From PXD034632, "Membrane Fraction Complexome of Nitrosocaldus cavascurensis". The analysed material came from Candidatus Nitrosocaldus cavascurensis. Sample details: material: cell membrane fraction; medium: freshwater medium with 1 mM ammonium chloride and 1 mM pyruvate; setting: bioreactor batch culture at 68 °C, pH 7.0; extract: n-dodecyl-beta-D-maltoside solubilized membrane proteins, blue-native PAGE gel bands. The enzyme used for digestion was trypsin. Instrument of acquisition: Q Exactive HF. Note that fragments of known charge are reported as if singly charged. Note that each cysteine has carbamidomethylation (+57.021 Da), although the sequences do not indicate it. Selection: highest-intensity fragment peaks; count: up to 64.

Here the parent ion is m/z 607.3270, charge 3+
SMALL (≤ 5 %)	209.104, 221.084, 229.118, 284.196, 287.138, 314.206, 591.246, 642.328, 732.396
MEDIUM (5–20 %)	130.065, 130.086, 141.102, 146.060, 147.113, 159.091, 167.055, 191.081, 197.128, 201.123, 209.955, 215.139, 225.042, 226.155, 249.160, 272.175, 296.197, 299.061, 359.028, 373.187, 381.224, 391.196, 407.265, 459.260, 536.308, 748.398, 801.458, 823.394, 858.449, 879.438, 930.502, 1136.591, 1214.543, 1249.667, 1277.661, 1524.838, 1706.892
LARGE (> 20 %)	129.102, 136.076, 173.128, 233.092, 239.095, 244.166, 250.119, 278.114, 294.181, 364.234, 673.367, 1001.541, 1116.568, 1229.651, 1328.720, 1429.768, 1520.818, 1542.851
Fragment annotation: 147.113: y1+ +K; 294.181: y2+ +F; 407.265: y3+ +I; 536.308: y4+ +E; 673.367: y5+ +H; 801.458: y6+ +K; 930.502: y7+ +E; 1001.541: y8+ +A; 1116.568: y9+ +D; 1229.651: y10+ +I; 1328.720: y11+ +V; 1429.768: y12+ +T; 1542.851: y13+ +L; 278.114: b2+ +NY; 391.196: b3+ +L; 129.102: y1-H2O+; 130.086: y1-NH3+; 1524.838: y13-H2O+; 373.187: b3-H2O+; 250.119: a2+; 173.128: int(TV-CO); 197.128: int(LT-H2O); 201.123: int(TV); 215.139: int(LT); 229.118: int(ID); 296.197: int(LTV-H2O); 314.206: int(LTV); 136.076: imm Y
Putative peptide: NYLTVIDAEKHEIFK
Match probability: 99%
Could also be: nothing close
Mass error: +4.2 ppm | Share of listed intensity explained: 66% | Protein match: YNCE-like beta-propeller domain-containing protein (NCAV_0415, A0A2K5APS5) | Observed mass: 1818.959 Da | Order not shown by the fragments: N1-Y2